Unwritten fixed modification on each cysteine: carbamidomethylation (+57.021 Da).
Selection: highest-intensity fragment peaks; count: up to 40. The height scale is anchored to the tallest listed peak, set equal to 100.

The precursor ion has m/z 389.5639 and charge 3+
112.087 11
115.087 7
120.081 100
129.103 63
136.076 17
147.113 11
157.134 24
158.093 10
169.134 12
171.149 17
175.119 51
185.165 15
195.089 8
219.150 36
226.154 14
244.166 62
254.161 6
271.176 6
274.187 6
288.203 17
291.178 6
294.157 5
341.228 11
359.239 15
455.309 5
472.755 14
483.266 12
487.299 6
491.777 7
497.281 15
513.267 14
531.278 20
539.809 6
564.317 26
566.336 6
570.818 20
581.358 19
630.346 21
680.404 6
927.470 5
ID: ALRPQNQALR
How sure: 0.99
Mods: none | Precursor mass error: +1.6 ppm | Cleavages seen: 7 of 9 | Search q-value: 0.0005 | From protein: Mitochondrial import inner membrane translocase subunit tim54 (tim54, Q9C0Q7) | Observed mass: 1165.670 Da
Fragment annotation: 175.119 -> y1, 288.203 -> y2, 359.239 -> y3, 487.299 -> y4, 491.777 -> y8^2+, 341.228 -> b3, 566.336 -> b5, 158.093 -> y1-NH3, 271.176 -> y2-NH3, 483.266 -> y8-NH3^2+, 539.809 -> y9-NH3^2+, 157.134 -> a2, 112.087 -> imm(R-NH3)

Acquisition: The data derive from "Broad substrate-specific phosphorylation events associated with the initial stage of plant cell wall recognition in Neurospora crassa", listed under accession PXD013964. The specimen is from Neurospora crassa. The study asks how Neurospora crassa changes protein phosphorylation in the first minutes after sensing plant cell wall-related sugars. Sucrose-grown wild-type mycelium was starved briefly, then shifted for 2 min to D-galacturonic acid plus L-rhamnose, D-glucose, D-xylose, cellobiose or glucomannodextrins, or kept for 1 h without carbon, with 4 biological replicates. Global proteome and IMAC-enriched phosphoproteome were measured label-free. Sample conditions: strain: FGSC 2489; genotype: wild type; medium: Vogel's salts, pre-grown on 2% sucrose; treatment: D-galacturonic acid + L-rhamnose; dose: 1 mM each; time: 2 minute. Digestion of the proteins employed trypsin. Measurements were performed with Q Exactive as the instrument.